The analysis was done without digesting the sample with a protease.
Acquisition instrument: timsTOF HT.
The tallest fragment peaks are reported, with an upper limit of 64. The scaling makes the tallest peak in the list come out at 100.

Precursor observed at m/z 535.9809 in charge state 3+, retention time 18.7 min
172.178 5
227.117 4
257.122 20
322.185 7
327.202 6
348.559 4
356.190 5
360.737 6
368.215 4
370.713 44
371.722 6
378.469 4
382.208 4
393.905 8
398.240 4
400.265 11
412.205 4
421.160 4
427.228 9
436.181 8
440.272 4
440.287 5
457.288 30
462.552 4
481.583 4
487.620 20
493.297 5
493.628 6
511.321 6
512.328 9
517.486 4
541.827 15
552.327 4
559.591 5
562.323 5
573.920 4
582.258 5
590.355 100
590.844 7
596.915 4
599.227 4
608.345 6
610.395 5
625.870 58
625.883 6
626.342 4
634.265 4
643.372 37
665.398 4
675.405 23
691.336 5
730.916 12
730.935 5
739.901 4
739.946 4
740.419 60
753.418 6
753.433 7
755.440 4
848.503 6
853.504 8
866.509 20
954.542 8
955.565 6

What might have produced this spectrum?
GAQVAPKTLPWGPKR - 99%

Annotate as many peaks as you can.
m/z 257.122: b3
m/z 322.185: y5^2
m/z 327.202: PKT internal
m/z 356.190: b4
m/z 368.215: b8-H2O^2
m/z 370.713: y6^2
m/z 398.240: APKT internal
m/z 400.265: y3
m/z 427.228: b5
m/z 440.287: PKTL internal
m/z 457.288: y4
m/z 541.827: y9^2
m/z 590.355: y10^2
m/z 625.870: y11^2
m/z 626.342: y5-NH3
m/z 643.372: y5
m/z 675.405: y12^2
m/z 730.916: y13-NH3^2
m/z 740.419: y6
m/z 753.418: b8
m/z 848.503: b9-H2O
m/z 853.504: y7
m/z 866.509: b9
m/z 954.542: y8

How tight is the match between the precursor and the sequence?
We calculate m/z 535.9790, so the error is +3.6 ppm.